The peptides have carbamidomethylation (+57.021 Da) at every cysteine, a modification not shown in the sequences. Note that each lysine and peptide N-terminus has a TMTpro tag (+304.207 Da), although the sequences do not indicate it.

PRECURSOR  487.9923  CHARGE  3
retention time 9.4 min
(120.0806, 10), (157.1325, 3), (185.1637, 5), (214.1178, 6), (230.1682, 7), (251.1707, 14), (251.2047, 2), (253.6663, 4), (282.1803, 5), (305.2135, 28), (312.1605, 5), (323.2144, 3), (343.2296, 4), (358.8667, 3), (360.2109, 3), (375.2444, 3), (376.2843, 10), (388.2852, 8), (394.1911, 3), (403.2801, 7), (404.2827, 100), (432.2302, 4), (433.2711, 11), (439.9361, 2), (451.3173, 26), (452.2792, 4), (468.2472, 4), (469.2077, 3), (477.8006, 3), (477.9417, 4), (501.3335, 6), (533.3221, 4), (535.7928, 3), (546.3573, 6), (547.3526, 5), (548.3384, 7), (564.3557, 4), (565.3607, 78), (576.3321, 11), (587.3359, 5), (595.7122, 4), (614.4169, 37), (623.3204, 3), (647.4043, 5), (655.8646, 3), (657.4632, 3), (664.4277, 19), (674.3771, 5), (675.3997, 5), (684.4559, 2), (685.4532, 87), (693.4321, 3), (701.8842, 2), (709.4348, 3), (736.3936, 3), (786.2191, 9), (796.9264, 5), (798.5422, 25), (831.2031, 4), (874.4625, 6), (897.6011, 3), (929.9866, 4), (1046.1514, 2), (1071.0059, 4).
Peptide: VPLAIVNK [99%]
Modified residues: only the fixed ones
Elemental formula: C56[13C]14H122N12[15N]4O16
Calculated monoisotopic mass: 1460.9576 Da
Precursor mass error: -1.7 ppm
Order taken from the database: none
Assignments: 214.12 (int VN) | 282.18 (int PLA) | 305.21 (tag ion) | 376.28 (a_1) | 404.28 (b_1) | 451.32 (y_1) | 501.33 (b_2) | 547.35 (y_2-H2O) | 548.34 (y_2-NH3) | 565.36 (y_2) | 614.42 (b_3) | 647.40 (y_3-NH3) | 657.46 (a_4) | 664.43 (y_3) | 685.45 (b_4) | 798.54 (b_5) | 897.60 (b_6)

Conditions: Source organism: Homo sapiens. Sample details: run type: fraction series; material: spinal cord tissue; extract: high-pH reversed-phase peptide fraction; fraction: 43. The proteins underwent trypsin digestion. Acquisition details: instrument Orbitrap Astral, fragmentation HCD.